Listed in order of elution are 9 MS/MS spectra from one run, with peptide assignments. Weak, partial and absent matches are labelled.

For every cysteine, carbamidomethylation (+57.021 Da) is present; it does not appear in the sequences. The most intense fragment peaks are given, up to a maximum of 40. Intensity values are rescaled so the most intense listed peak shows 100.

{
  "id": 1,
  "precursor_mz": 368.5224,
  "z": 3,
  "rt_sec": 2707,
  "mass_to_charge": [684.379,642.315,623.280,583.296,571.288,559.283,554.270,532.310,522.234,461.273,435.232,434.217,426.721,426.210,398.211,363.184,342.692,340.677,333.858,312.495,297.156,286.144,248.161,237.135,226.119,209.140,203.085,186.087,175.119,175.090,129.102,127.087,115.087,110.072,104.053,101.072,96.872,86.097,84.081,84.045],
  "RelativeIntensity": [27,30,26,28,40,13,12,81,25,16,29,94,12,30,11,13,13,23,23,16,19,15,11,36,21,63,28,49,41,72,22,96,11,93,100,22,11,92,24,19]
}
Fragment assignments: 175.12 y1 +R, 363.18 y3 +GM, 434.22 y4 +A, 571.29 y5 +H, 286.14 y5++, 642.32 y6 +A, 237.14 b2 +HV, 209.14 a2, 297.16 PQA internal, 84.05 imm(Q-NH3), 101.07 imm(Q), 104.05 imm(M), 110.07 imm(H)
Putative IDs:
  HVPQAHAGMR - confident
Formula: C46H74N18O12S; Precursor mass error: -0.1 ppm; Measured neutral mass: 1102.545 Da

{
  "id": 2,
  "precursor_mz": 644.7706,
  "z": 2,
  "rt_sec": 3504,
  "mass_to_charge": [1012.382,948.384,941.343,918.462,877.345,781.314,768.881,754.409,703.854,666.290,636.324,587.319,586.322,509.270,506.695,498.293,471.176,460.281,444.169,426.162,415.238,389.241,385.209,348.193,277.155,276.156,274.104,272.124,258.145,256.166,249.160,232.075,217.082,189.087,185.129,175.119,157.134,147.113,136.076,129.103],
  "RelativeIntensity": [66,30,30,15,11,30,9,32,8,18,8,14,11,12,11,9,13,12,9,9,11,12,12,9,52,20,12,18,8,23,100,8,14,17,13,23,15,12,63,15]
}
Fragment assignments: 175.12 y1 +R, 666.29 y5, 781.31 y6 +D, 941.34 y7 +C, 471.18 y7++, 1012.38 y8 +A, 506.70 y8++, 277.16 b2 +YL, 348.19 b3 +A, 877.35 y7-CH4SO, 948.38 y8-CH4SO, 249.16 a2, 157.13 LA-CO internal, 185.13 LA internal, 189.09 SE-CO internal, 217.08 SE internal, 232.08 AC internal, 136.08 imm(Y)
Putative IDs:
  YLACDSEM[Oxidation]QR - confident
Formula: C51H81N15O20S2; Precursor mass error: +3.3 ppm; Measured neutral mass: 1287.527 Da

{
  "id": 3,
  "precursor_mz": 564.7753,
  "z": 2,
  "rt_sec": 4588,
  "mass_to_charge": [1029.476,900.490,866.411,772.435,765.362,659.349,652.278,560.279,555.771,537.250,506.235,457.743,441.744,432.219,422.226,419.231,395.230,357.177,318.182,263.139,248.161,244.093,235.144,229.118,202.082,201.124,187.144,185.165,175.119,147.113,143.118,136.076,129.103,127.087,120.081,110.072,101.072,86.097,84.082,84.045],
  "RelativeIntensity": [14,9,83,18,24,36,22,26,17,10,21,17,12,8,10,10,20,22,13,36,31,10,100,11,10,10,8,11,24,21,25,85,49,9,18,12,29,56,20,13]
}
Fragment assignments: 147.11 y1 +K, 248.16 y2 +T, 422.23 y4 +SS, 537.25 y5 +D, 652.28 y6 +D, 765.36 y7 +L, 866.41 y8 +T, 1029.48 y9 +Y, 263.14 b2 +VY, 129.10 y1-H2O, 506.24 y9-H2O++, 235.14 a2, 555.77 p-H2O++, 201.12 LD-CO internal, 229.12 LD internal, 84.08 imm(K-NH3), 86.10 imm(L/I), 136.08 imm(Y)
Putative IDs:
  VYTLDDSSTK - confident
Formula: C48H77N11O20; Precursor mass error: +1.3 ppm; Measured neutral mass: 1127.536 Da

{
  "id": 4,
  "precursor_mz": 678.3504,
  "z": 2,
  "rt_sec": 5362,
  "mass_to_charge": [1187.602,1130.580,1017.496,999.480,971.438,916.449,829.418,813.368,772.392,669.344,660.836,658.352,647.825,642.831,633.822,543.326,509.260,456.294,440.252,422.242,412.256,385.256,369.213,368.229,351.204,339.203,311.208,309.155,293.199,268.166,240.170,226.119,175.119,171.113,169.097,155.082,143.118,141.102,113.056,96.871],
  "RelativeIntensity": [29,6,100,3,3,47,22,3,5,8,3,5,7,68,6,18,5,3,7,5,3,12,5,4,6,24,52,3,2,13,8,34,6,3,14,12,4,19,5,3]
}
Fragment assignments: 175.12 y1 +R, 385.26 y3 +PL, 456.29 y4 +A, 543.33 y5 +S, 658.35 y6 +D, 772.39 y7 +N, 829.42 y8 +G, 916.45 y9 +S, 1017.50 y10 +T, 1130.58 y11 +I, 1187.60 y12 +G, 642.83 y13++ +P, 169.10 b2 +AP, 226.12 b3 +G, 339.20 b4 +I, 440.25 b5 +T, 813.37 b9, 971.44 b11 +SA, 368.23 y3-NH3, 999.48 y10-H2O, 633.82 y13-H2O++, 422.24 b5-H2O, 141.10 a2, 311.21 a4, 412.26 a5, 669.34 p-H2O++, 143.12 GI-CO internal, 155.08 PG internal, 171.11 GI internal, 268.17 PGI internal, 369.21 PGIT internal
Putative IDs:
  APGITSGNDSAPLR - confident
Formula: C56H94N18O21; Precursor mass error: +1.6 ppm; Measured neutral mass: 1354.686 Da

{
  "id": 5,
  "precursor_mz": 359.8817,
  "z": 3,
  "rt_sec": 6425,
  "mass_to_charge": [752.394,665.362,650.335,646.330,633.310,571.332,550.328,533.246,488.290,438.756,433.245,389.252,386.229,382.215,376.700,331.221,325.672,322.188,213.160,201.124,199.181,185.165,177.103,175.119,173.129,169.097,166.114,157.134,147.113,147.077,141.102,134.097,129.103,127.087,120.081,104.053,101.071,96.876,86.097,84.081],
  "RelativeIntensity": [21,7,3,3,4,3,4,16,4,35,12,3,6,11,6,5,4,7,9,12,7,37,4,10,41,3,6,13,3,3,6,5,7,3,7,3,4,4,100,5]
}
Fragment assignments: 175.12 y1 +R, 331.22 y2 +R, 166.11 y2++, 650.34 y5 +GFD, 325.67 y5++, 382.22 y6++ +I, 438.76 y7++ +I, 488.29 y8++ +V, 201.12 b2 +TV, 633.31 y5-NH3, 173.13 a2, 185.17 VI-CO internal, 213.16 VI internal, 86.10 imm(L/I), 120.08 imm(F)
Putative IDs:
  TVIIGFDRR at M+1 - likely
  VLIFDTTLR - unlikely
Measured neutral mass: 1076.623 Da (M+1 peak)

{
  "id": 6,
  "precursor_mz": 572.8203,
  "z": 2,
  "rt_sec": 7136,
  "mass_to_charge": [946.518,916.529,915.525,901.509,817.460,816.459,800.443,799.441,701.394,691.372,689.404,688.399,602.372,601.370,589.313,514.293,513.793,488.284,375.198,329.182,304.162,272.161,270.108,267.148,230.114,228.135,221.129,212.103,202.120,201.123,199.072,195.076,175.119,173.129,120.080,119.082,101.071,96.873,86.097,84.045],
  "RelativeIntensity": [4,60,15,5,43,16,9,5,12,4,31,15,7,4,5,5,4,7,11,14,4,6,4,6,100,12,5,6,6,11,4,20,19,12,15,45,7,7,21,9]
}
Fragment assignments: 175.12 y1 +R, 304.16 y2 +E, 375.20 y3 +A, 488.28 y4 +L, 601.37 y5 +L, 688.40 y6 +S, 816.46 y7 +Q, 915.53 y8 +V, 230.11 b2 +TQ, 329.18 b3 +V, 212.10 b2-H2O, 202.12 a2, 173.13 SL-CO internal, 201.12 SL internal, 228.14 QV internal, 84.05 imm(E-H2O), 86.10 imm(L/I), 101.07 imm(Q)
Putative IDs:
  TQVQSLLAER - confident
Formula: C48H85N15O17; Precursor mass error: +1.1 ppm; Measured neutral mass: 1143.626 Da

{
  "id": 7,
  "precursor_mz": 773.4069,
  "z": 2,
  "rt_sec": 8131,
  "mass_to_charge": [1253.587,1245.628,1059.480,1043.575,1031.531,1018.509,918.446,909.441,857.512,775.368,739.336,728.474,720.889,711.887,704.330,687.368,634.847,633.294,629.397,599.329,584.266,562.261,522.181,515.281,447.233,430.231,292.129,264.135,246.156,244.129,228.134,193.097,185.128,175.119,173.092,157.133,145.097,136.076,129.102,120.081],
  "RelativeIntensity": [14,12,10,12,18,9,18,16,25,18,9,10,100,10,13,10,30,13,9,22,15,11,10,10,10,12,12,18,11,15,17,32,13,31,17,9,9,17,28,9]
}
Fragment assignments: 175.12 y1 +R, 918.45 y8, 1031.53 y9 +I, 1245.63 y11 +DV, 687.37 y12++ +K, 173.09 b2 +AT, 515.28 b5 +KDV, 145.10 a2
Putative IDs:
  ATKDVICDLAGQVR - probable
Formula: C64H112N20O22S; Precursor mass error: +0.8 ppm; Measured neutral mass: 1544.799 Da

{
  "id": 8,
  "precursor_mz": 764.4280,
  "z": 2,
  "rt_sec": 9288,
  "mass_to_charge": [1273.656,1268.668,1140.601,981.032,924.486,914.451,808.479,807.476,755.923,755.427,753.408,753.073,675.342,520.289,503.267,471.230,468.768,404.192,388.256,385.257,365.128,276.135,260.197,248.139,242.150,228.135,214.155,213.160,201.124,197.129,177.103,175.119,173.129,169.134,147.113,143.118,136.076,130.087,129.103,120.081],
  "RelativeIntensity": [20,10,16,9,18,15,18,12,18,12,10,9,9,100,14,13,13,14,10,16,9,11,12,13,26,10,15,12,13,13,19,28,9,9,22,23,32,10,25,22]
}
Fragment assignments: 147.11 y1 +K, 260.20 y2 +L, 388.26 y3 +Q, 471.23 b4, 1140.60 b11, 1268.67 b12 +Q, 129.10 y1-H2O, 130.09 y1-NH3, 468.77 b9-H2O++, 755.43 p-H2O++, 755.92 p-H2O++ 13C
Putative IDs:
  RQADVLATVADQLK - probable
Formula: C65H114N20O22; Precursor mass error: -0.1 ppm; Measured neutral mass: 1526.841 Da

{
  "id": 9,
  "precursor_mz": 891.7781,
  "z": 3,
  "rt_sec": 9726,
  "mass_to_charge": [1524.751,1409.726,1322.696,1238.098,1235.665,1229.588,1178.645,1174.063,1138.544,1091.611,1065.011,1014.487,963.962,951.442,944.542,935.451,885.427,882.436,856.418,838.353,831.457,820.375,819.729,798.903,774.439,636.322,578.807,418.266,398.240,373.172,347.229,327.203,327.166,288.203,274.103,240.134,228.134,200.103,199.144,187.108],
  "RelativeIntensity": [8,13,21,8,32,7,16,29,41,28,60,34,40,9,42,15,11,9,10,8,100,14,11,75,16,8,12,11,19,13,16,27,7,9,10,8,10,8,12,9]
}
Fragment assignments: 578.81 y10++, 636.32 y11++ +D, 798.90 y14++ +PLD, 856.42 y15++ +D, 935.45 y17++ +SA, 963.96 y18++ +G, 1014.49 y19++ +T, 1065.01 y20++ +T, 1138.54 y21++ +F, 1174.06 y22++ +A, 1238.10 y23++ +Q, 199.14 b2 +VV, 327.20 b3 +Q, 398.24 b4 +A, 1229.59 y23-NH3++, 200.10 QA internal, 228.13 VQ internal, 274.10 SAD internal
Putative IDs:
  VVQAFTTGSADPLDDLRQEGEPTAR - probable
Formula: C113H181N33O42; Precursor mass error: +3.1 ppm; Measured neutral mass: 2672.312 Da

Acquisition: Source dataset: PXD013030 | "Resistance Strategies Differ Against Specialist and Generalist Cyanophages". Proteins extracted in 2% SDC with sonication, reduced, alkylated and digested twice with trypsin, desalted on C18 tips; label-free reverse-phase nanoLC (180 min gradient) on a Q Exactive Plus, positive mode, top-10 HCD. The sample: organism: Synechococcus; treatment: cyanophage infection. The proteins underwent trypsin digestion. The data were collected using HCD fragmentation.